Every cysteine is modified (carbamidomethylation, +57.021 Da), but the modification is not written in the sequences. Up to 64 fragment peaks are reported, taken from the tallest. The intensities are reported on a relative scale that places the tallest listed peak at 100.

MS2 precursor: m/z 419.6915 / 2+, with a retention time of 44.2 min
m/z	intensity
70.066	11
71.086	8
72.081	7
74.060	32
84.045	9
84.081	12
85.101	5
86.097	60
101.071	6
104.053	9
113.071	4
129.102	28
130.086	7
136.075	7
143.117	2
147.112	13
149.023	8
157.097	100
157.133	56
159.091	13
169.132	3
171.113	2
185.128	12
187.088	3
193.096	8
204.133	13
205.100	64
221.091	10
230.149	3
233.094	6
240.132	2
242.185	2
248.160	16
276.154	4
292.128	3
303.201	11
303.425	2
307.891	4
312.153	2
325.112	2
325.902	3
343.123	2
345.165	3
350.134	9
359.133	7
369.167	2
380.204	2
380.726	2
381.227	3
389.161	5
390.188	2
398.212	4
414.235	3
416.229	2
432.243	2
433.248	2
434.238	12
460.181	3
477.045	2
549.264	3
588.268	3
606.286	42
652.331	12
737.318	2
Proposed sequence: TMGDWTK
Probability correct: 0.99
Mods: none
Mass error: -0.8 ppm
Bond coverage: 6 of 6
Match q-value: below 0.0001
Residues whose order the peaks leave open: none
Labelled peaks:
y1 +K	147.112
y2 +T	248.160
y3 +W	434.238
y4 +D	549.264
y5 +G	606.286
y6++ +M	369.167
b2 +TM	233.094
y1-H2O	129.102
y1-NH3	130.086
y2-H2O	230.149
y3-H2O	416.229
a1	74.060
a2	205.100
internal GDW	359.133
internal GDWT	460.181
imm. K-NH3	84.081
imm. M	104.053
imm. W	159.091

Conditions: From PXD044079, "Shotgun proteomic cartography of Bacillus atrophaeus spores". The sample was prepared from Bacillus atrophaeus ATCC 9372. Recorded for this sample: strain: ATCC 9372; material: spores; extract: SDS-PAGE single band, trypsin digest. The proteins had been digested by trypsin. Acquisition was done on Q Exactive HF.